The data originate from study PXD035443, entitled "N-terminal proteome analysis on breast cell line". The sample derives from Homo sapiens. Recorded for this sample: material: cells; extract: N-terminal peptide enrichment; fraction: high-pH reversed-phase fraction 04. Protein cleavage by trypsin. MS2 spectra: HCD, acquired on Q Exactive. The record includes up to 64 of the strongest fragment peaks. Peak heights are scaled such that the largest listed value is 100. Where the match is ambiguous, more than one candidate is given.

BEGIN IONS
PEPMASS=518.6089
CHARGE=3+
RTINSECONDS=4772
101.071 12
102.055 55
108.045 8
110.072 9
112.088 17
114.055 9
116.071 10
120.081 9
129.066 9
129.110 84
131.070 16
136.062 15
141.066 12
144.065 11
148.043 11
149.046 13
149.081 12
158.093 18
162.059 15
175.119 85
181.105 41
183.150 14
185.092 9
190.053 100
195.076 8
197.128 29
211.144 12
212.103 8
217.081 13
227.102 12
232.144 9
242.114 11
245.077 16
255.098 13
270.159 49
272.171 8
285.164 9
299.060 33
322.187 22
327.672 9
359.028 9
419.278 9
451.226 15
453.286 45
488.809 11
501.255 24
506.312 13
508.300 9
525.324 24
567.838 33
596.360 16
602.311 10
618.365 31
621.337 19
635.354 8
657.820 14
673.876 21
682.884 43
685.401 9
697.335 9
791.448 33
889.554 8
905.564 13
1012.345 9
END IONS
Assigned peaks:
ion	m/z
b1	190.053
y1	175.119
imm(E)	102.055
y8(2+)	453.286
y13(2+)	682.884
y11(2+)	567.838
y12(2+)	618.365
y4	525.324
y13-H2O(2+)	673.876
y1-NH3	158.093
imm(R-NH3)	112.088
y5	596.360
a1	162.059
y8	905.564
b2-CH4SO	255.098
y9(2+)	488.809
y4-NH3	508.300
Call: [Acetyl]-M[Oxidation]ETGTAPLVAPPRR, 99%
Modifications: acetylation on the N-terminus and oxidation on M1; Chemical formula: C66H112N20O21S; Monoisotopic mass: 1552.8032 Da; Cleavages seen: 8 of 13; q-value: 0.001; Species: Homo sapiens; Measured neutral mass: 1552.805 Da